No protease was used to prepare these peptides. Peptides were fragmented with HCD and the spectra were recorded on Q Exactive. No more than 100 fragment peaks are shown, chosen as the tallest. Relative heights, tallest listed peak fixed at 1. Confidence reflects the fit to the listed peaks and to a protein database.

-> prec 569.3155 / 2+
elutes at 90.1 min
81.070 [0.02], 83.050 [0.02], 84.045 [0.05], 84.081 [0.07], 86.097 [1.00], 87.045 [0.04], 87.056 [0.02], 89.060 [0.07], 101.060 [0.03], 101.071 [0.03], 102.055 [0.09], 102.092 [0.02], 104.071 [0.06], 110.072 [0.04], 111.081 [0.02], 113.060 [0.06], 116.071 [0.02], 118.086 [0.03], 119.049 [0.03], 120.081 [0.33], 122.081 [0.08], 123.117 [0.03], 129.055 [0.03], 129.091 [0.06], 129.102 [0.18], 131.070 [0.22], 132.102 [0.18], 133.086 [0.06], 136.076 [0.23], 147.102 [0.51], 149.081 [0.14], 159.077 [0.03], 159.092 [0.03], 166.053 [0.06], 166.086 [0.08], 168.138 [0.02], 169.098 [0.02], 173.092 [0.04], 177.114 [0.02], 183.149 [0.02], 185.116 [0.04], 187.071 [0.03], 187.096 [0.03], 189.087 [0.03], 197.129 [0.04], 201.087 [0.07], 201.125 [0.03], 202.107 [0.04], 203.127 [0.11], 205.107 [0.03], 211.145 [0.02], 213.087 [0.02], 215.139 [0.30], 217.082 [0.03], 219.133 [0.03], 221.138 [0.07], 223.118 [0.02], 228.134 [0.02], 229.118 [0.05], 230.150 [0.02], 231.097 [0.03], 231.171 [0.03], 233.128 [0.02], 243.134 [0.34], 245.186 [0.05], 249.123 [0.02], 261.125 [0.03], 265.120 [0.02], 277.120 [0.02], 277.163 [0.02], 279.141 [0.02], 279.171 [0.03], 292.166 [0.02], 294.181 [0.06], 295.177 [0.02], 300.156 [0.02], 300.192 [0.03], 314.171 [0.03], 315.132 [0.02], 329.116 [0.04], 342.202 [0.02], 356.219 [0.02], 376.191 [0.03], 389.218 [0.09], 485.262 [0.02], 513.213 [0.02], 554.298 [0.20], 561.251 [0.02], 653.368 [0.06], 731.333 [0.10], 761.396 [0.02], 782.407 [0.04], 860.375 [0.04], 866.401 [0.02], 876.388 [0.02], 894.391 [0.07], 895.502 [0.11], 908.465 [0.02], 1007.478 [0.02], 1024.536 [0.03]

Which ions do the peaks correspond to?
{"y1": 166.086, "y2": 294.181, "y4": 554.298, "y5": 653.368, "y6": 782.407, "y7": 895.502, "y8": 1024.536, "b2": 243.134, "b3": 356.219, "b4": 485.262, "a2": 215.139, "internal VP": 197.129, "internal EV-CO": 201.125, "internal EV": 229.118, "internal PY-CO": 233.128, "internal PY": 261.125, "internal YK": 292.166, "internal IEV": 342.202, "internal PYK": 389.218, "immonium E-H2O": 84.045, "immonium K-NH3": 84.081, "immonium L/I": 86.097, "immonium E": 102.055, "immonium F": 120.081, "immonium Y": 136.076}

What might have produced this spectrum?
LEIEVPYKF
Confidence: confident, 99%